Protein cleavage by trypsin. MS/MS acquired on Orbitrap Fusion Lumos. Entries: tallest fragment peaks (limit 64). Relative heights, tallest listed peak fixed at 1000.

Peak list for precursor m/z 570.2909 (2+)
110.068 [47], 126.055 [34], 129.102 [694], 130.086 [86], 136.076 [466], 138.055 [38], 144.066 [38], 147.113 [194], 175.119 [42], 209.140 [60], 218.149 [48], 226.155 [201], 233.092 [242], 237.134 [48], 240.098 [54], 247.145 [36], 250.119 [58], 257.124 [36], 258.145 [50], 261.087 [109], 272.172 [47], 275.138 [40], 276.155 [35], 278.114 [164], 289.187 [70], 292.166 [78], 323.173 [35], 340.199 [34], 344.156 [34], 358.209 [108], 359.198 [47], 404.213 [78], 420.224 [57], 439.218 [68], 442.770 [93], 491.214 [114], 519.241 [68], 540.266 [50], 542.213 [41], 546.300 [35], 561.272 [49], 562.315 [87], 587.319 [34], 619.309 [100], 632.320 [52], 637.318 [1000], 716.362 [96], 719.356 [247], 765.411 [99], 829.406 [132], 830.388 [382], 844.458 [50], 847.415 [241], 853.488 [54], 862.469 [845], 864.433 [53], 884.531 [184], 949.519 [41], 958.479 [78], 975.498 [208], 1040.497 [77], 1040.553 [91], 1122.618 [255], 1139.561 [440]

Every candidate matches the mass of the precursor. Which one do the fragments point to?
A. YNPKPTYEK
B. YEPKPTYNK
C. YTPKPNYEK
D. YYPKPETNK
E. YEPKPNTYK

Option A. Counting the matched b and y ions gives 9 for A, 2 for B, 5 for C, 1 for D and 2 for E.

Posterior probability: 99%
What each peak is:
y5 637.318
y7 862.469
y1-H2O 129.102
imm. Y 136.076
int(PK) 226.155
y1 147.113
b2 278.114
int(PTYE) 491.214
b2-NH3 261.087
y5-H2O 619.309
y6 765.411
int(PKPTYE) 716.362
y1-NH3 130.086
y3 439.218
a2 250.119
b7 864.433
y7-H2O 844.458
y2-H2O 258.145
y4 540.266
y2 276.155
int(PKPTY) 587.319
int(NPK) 340.199